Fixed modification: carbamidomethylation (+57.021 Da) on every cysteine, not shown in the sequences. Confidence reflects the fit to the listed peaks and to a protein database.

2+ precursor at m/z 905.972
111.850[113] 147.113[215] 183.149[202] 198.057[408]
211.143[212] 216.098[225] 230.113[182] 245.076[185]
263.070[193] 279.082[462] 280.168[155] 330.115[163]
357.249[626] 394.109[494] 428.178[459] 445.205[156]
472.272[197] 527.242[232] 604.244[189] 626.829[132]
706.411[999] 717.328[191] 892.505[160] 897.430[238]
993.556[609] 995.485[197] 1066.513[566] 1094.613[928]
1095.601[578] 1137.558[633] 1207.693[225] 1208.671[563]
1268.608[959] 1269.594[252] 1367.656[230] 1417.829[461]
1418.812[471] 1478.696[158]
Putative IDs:
1. M[Oxidation]MDPILTTSVPVYSLK, probability 55%
2. MM[Oxidation]DPILTTSVPVYSLK, probability 40%
Localization is not certain.
From protein: Growth hormone receptor (GHR, P10912)
Species: Homo sapiens
Marked peaks (top candidate): y1 (147.113); b2 (279.082); b3 (394.109); b5 (604.244); y6 (706.411); b6 (717.328); y8 (892.505); y9 (993.556); y10 (1094.613); y11 (1207.693); y13 (1417.829)

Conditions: Sampled organism(s): Homo sapiens. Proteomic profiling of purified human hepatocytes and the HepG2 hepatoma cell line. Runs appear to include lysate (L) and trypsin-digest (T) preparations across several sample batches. Recorded for this sample: method: Q Exactive, LC-MS/MS. The peptides come from proteins digested with trypsin. Peptide fragmentation: HCD.